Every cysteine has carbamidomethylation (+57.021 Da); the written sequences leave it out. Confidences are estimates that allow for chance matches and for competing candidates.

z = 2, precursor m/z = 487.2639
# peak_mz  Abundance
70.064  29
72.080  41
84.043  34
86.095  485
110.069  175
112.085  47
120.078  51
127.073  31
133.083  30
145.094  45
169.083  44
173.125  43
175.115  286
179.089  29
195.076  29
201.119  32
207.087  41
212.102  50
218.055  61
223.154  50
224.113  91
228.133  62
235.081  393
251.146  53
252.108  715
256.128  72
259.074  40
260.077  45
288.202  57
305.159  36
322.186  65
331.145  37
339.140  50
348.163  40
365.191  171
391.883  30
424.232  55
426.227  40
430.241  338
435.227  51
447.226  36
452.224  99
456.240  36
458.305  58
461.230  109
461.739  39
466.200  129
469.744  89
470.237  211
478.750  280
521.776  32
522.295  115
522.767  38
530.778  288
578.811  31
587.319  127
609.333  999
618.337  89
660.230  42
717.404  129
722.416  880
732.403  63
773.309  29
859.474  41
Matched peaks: 86.095 imm. L/I; 110.069 imm. H; 112.085 imm. R-NH3; 120.078 imm. F; 175.115 y1; 224.113 a2; 235.081 b2-NH3; 252.108 b2; 305.159 y2-NH3; 322.186 y2; 348.163 b3-NH3; 365.191 b3; 424.232 a4; 430.241 y7 2+; 452.224 b4; 478.750 p-NH3 2+; 522.295 y4; 609.333 y5; 722.416 y6; 859.474 y7
Rank 1: NHISSLFR
Confidence: almost certain, 99%
Monoisotopic mass: 972.5141 Da; Precursor mass error: -0.9 ppm; Bonds covered: 6 of 7; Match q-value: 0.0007; Protein match: Glucose-6-phosphate 1-dehydrogenase (G6PD, P11413); Peptide ends: one end was not made by the enzyme

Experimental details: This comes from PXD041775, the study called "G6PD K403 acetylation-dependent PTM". Organism(s): Homo sapiens. The sample: strain: HEK293T; material: immunoprecipitated Flag-tagged G6PD (gel band); extract: anti-Flag immunoprecipitation, in-gel tryptic digest. Digestion was done with trypsin. Instrument = Q Exactive; fragmentation = HCD.